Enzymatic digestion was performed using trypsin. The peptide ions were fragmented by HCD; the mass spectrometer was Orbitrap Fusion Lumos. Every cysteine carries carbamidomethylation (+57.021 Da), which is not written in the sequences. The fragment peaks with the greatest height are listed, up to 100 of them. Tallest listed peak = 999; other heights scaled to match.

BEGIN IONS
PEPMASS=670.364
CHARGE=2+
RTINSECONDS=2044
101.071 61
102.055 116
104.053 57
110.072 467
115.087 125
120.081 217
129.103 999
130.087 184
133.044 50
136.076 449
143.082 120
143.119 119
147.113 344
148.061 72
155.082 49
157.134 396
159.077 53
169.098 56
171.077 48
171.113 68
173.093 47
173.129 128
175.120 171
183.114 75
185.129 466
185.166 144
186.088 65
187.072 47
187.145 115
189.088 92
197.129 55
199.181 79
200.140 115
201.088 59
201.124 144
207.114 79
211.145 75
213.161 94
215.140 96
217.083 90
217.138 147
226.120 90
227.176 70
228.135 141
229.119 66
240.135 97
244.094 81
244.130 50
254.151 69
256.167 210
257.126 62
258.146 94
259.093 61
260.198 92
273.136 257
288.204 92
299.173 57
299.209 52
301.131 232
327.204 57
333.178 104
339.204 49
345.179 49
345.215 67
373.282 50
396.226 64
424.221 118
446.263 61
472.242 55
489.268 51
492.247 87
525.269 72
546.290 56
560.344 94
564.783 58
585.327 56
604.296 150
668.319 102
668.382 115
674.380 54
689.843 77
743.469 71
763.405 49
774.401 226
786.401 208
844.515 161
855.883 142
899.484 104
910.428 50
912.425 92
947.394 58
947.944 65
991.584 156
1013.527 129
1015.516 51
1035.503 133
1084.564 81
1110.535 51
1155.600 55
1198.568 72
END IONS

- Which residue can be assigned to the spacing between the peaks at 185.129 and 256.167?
  The residue mass of alanine (A) is 71.037, which matches the gap of 71.038.

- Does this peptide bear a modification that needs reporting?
  No modifications to list.

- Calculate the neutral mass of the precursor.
  By the relation M = (m/z − 1.00728) × 2, M is 1338.713 Da.

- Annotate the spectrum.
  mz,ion
147.113,y1 +K
333.178,y3 +AD
446.263,y4 +L
786.401,y7 +DPQ
899.484,y8 +L
1013.527,y9 +N
1084.564,y10 +A
1155.600,y11 +A
185.129,b2 +LA
256.167,b3 +A
327.204,b4 +A
129.103,y1-H2O
130.087,y1-NH3
244.130,y2-H2O
424.221,b5-NH3
157.134,a2
299.209,a4
257.126,int(AAN)
299.173,int(ANL)
339.204,int(PQL)
525.269,int(PQLAD)
101.071,imm Q

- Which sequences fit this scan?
  1) LAAANLDPQLADK: confident